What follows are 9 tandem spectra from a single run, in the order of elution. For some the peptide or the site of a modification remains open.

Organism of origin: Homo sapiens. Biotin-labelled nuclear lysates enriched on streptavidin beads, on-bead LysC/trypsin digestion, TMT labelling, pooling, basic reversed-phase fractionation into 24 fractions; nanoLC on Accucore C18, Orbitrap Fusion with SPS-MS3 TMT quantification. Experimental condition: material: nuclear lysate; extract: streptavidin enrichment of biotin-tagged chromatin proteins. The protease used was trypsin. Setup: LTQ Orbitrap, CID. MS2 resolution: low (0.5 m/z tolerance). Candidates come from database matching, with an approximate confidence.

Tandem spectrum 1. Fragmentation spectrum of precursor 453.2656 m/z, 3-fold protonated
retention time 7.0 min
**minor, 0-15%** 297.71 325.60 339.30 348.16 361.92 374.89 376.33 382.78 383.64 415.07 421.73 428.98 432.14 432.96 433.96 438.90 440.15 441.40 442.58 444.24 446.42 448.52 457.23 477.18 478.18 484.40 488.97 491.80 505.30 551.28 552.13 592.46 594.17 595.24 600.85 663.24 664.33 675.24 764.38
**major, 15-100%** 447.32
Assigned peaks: {"y1": 376.33, "y2": 477.18, "y3": 592.46, "y4": 663.24, "y5": 764.38, "b3": 457.23, "b4": 594.17, "b4^2+": 297.71, "b5^2+": 348.16, "b6^2+": 383.64, "b7^2+": 441.40, "precursor-H2O^3+": 447.32, "y2 13C": 478.18, "b4 13C": 595.24, "y4 13C": 664.33}
Possible identities:
1) [+229.1629]-GGIHTADTK[+229.1629] (0.80)
Precursor neutral mass: 1356.775 Da

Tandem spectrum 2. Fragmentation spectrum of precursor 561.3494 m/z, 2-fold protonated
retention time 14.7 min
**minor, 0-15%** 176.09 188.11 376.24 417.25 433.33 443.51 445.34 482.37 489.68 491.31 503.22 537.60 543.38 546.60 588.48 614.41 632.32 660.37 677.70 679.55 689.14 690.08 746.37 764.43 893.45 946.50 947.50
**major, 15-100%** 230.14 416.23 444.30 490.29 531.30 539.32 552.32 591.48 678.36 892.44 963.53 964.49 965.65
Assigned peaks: none
Possible identities: no confident match
Precursor neutral mass: 1120.684 Da

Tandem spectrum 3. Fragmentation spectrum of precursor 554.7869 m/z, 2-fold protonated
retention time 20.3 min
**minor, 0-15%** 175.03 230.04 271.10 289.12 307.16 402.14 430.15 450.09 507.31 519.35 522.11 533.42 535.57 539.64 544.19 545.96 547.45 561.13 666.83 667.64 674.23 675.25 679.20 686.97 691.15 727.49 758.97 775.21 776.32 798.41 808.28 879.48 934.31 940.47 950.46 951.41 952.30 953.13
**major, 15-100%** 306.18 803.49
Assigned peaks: {"y1": 175.03, "y2": 306.18, "y5": 679.20, "y6": 808.28, "b2": 430.15, "b3": 561.13, "b4": 674.23, "b5": 803.49, "b6": 934.31, "y2-NH3": 289.12, "a2": 402.14, "precursor-H2O^2+": 545.96, "b4 13C": 675.25}
Possible identities:
1) [+229.1629]-AEMLEMR (0.85)
Monoisotopic mass: 1107.5619 Da
Mass error: -2.4 ppm
Precursor neutral mass: 1107.559 Da

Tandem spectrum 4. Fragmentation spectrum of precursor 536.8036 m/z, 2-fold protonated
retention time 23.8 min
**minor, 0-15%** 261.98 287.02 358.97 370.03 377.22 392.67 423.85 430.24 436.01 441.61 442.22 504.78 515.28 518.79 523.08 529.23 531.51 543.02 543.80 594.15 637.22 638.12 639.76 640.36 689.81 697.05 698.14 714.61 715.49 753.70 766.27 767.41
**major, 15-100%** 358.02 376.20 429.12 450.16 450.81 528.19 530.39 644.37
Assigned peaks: {"y1": 376.20, "y3": 530.39, "y4": 644.37, "y5": 715.49, "y7^2+": 450.16, "b2": 287.02, "b3": 358.02, "b4": 429.12, "b6": 640.36, "precursor-H2O^2+": 528.19, "b3 13C": 358.97, "y1 13C": 377.22, "b4 13C": 430.24, "y3 13C": 531.51}
Possible identities:
1) [+42.0106]-MLAANPGK[+229.1629] (0.90)
Monoisotopic mass: 1071.5950 Da
Mass error: -2.2 ppm
Precursor neutral mass: 1071.593 Da

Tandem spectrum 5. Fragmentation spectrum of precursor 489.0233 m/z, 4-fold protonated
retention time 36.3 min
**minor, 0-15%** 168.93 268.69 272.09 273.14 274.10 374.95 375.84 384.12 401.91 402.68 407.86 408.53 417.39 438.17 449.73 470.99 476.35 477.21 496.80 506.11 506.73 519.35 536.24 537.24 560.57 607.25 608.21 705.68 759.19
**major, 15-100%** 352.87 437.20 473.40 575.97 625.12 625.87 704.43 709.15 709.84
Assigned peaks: {"y2": 274.10, "y3": 437.20, "y4": 536.24, "y4^2+": 268.69, "y5": 607.25, "y6": 704.43, "y6^2+": 352.87, "b9^2+": 575.97, "b10^2+": 625.12, "b12^2+": 709.84, "y3 13C": 438.17, "y4 13C": 537.24, "y5 13C": 608.21}
Possible identities:
1) [+229.1629]-VEAADHQGIVPAVYVR (0.90)
Monoisotopic mass: 1952.0683 Da
Mass error: -2.1 ppm
Precursor neutral mass: 1952.064 Da

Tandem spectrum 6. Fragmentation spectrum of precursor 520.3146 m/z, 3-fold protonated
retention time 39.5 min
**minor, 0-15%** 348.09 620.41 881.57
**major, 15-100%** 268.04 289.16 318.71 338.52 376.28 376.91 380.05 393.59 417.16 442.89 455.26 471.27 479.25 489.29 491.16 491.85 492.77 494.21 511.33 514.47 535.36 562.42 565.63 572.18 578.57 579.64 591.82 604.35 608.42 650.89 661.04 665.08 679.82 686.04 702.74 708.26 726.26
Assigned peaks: none
Possible identities: unassigned
Precursor neutral mass: 1557.922 Da

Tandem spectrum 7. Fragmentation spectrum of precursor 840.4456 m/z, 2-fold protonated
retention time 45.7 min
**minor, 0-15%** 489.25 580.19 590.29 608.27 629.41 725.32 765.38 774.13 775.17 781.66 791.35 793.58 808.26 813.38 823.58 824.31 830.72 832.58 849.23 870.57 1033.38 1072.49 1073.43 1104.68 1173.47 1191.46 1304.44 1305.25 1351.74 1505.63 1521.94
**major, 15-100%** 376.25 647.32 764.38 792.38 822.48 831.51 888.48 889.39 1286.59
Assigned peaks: none
Possible identities: none found
Precursor neutral mass: 1678.877 Da

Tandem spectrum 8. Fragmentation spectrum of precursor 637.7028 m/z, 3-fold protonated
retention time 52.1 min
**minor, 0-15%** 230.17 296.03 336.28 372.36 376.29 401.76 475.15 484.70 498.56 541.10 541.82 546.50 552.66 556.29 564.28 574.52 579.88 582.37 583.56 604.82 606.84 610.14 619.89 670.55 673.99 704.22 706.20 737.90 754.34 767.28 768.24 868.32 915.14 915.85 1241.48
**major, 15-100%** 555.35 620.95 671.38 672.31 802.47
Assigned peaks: {"y1": 376.29, "y2": 475.15, "y3": 574.52, "y4": 671.38, "y4^2+": 336.28, "y5": 802.47, "y5^2+": 401.76, "b7^2+": 498.56, "b8^2+": 555.35, "b9^2+": 620.95, "y4 13C": 672.31}
Possible identities:
1) [+229.1629]-QAMHEGLLMPVVK[+229.1629] (0.95)
Monoisotopic mass: 1910.0887 Da
Mass error: -1.1 ppm
Precursor neutral mass: 1910.087 Da

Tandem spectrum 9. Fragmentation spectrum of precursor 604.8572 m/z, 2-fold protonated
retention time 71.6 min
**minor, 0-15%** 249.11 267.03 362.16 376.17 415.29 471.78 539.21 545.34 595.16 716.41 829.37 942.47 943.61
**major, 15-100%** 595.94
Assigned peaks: none
Possible identities: no confident match
Precursor neutral mass: 1207.700 Da